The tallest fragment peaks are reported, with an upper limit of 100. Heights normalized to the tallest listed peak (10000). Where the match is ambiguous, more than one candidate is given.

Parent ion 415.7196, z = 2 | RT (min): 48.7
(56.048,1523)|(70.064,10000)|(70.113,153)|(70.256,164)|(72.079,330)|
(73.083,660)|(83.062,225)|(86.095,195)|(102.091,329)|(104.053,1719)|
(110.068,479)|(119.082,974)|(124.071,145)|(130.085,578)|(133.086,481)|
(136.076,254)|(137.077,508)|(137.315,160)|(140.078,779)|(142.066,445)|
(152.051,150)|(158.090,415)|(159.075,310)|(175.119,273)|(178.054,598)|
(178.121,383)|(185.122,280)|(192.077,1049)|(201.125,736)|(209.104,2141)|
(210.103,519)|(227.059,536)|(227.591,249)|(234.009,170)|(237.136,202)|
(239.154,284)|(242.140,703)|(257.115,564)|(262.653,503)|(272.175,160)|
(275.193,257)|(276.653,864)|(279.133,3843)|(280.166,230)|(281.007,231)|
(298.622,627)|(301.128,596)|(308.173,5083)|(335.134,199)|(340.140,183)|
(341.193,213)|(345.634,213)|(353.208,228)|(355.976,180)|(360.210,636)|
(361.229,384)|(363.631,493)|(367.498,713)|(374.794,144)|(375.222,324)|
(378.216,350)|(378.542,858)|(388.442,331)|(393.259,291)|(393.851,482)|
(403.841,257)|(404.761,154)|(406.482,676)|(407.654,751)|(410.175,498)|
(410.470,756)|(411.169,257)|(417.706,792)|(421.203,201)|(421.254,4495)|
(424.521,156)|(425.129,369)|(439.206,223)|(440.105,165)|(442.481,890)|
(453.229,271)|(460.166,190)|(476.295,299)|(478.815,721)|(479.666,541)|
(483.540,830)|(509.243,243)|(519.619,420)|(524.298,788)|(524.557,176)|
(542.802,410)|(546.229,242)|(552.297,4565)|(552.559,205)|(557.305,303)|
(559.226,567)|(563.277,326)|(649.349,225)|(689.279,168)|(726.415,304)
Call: AHVIMPY
Confidence: 0.90
Molecular formula: C39H59N9O9S
Mass error: +10.8 ppm
Intensity explained: 49%
Bonds covered: 5 of 6
Taxon: Haloferax mediterranei
Measured neutral mass: 829.425 Da
Termini: one end was not made by the enzyme
Order not fixed by the main ion series: A1-H2
Identified fragments:
  279.133 y2
  410.175 y3
  209.104 b2
  308.173 b3
  421.254 b4
  552.297 b5
  276.653 b5 2+
  649.349 b6
  393.259 a4
  237.136 HV internal
  70.064 P immonium
  72.079 V immonium
  86.095 L/I immonium
  104.053 M immonium
  136.076 Y immonium

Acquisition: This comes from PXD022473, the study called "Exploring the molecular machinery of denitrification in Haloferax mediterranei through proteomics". Derived from Haloferax mediterranei ATCC 33500. Sample conditions: strain: R-4 (ATCC 33500); material: membrane fraction (detergent micelles); genotype: wild type; treatment: anaerobic with 50 mM nitrate (denitrifying); time: 6 days anaerobic incubation; medium: 20% salt water with 0.5% yeast extract; extract: Triton X-100 solubilised membrane proteins; method: reversed-phase peptide LC, positive ESI QTOF, Auto MS/MS. Digest: trypsin. For these spectra the fragmentation method was CID.